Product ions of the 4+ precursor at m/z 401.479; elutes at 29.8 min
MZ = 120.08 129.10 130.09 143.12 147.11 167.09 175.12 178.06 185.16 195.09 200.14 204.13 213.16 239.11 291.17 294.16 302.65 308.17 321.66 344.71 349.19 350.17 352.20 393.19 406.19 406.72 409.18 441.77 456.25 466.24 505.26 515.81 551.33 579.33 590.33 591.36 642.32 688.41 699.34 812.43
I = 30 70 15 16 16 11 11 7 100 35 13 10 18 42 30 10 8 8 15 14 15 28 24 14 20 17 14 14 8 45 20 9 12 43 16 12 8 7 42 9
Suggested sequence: THINLIVIGHVDSGK - 99%
Mods: none | Calculated monoisotopic mass: 1601.8889 Da | Backbone bonds with an ion: 13 of 14 | Observed mass: 1601.887 Da
Labelled peaks:
185.16,internal-IV-CO
129.10,y1-H2O
466.24,b4
579.33,b5
699.34,y7
239.11,b2
195.09,y4-NH3^2
291.17,y3
350.17,y7^2
352.20,b3
406.19,y4
505.26,y5
213.16,internal-IV
406.72,y8^2
147.11,y1
321.66,y6^2
130.09,y1-NH3
409.18,internal-GHVD
551.33,a5
204.13,y2
294.16,internal-GHV
812.43,y8
308.17,internal-IGH
456.25,y9^2
642.32,y6

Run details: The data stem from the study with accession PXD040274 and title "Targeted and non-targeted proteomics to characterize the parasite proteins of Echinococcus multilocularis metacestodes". The analysed material came from Echinococcus multilocularis. Peptides were generated by digestion with trypsin. The data were collected using HCD fragmentation.